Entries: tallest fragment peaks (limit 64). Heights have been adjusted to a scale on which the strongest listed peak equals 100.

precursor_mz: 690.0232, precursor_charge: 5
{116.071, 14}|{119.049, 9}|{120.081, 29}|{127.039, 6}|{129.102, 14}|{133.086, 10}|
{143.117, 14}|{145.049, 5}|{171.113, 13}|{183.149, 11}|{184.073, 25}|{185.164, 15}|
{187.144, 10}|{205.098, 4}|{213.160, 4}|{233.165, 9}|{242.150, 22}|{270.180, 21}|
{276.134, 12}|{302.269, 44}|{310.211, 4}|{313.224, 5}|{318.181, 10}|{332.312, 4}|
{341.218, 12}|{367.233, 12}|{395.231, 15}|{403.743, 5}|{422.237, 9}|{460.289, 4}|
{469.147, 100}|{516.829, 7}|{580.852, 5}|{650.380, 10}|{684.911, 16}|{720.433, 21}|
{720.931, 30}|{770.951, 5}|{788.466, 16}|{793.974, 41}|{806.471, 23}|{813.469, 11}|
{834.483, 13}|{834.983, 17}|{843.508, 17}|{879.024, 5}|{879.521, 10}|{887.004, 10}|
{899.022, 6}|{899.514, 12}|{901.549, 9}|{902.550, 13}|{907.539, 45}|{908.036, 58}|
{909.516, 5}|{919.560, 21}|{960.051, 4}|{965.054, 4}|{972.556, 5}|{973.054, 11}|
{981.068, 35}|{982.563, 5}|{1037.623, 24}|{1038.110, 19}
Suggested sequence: QPTIPIVGIIAGLVLFGAVFAGAVVAAVRWRRK (high)
Calculated monoisotopic mass: 3445.0602 Da; Precursor error: +5.6 ppm; Intensity explained: 58%
Fragment assignments: y12^2+ (684.911), y13^2+ (720.433), y14^2+ (793.974), y15^2+ (843.508), y16^2+ (879.024), y17^2+ (907.539), y18^2+ (981.068), y19^2+ (1037.623), b6 (650.380), b8 (806.471), b9 (919.560), y1-18 (129.102), y15-17^2+ (834.983), y17-17^2+ (899.022), y18-17^2+ (972.556), b4-18 (422.237), b8-18 (788.466), b9-18 (901.549), b9-17 (902.550), internal IAG (242.150), internal IVG (270.180), internal FGA (276.134), internal PIV (310.211), internal LFG (318.181), internal AGLV (341.218), internal PIVG (367.233), imm(F) (120.081), y13^2+ iso1 (720.931), y16^2+ iso1 (879.521), y17^2+ iso1 (908.036), y18-17^2+ iso1 (973.054)

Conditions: The sample comes from Homo sapiens. HLA-DQ was affinity purified with anti-DQ antibody SPV-L3, and peptides were acid eluted and desalted on C18 tips. Analysis used nano-LC on a PepMap C18 15 cm column with a 45 min gradient, Q Exactive data-dependent MS/MS, and MaxQuant label-free quantification. Recorded for this sample: strain: EBV-transformed B-lymphoblastoid cell line; material: cells; medium: RPMI with 10% fetal calf serum; extract: HLA-DQ bound peptides, anti-DQ affinity purification and acid elution; method: nano-LC C18, Q Exactive data-dependent acquisition, positive mode. Fragmentation method: HCD.